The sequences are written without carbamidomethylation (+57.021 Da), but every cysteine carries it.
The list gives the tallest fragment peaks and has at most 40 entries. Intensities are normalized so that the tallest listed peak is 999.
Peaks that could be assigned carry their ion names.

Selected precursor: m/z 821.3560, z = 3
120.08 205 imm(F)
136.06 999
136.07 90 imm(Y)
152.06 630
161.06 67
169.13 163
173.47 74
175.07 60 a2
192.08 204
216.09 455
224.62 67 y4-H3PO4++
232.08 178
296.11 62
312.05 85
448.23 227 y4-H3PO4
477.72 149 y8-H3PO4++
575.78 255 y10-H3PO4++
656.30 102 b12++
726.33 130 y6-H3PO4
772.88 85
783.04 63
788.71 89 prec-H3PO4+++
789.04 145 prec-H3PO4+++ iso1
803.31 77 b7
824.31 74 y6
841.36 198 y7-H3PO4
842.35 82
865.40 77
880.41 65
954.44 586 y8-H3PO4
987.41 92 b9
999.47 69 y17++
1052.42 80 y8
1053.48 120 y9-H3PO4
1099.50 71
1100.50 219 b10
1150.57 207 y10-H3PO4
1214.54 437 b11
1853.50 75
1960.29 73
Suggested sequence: DSFDDR(+10.01)GPSLNPVLDYDHGS(+79.97)R(+10.01) (firm, 99%)
Modified residues: a heavy SILAC label on R6, phosphorylation on S20 and a heavy SILAC label on R21
Elemental formula: C88[13C]12H149N22[15N]8O40P
Calculated monoisotopic mass: 2461.0450 Da
Precursor mass error: +0.5 ppm
Bond coverage: 8 of 20
Measured neutral mass: 2461.046 Da
Order taken from the database: D1-D4, D5-G7, P8-S9, L14-D15, Y16-R21

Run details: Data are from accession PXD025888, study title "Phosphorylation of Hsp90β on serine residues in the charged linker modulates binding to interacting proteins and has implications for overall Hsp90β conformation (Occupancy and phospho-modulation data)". Origin (species): Homo sapiens. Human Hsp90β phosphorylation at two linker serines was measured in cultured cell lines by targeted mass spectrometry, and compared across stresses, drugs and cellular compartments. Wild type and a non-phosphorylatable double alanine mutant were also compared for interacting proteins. The instrument used was Orbitrap Fusion.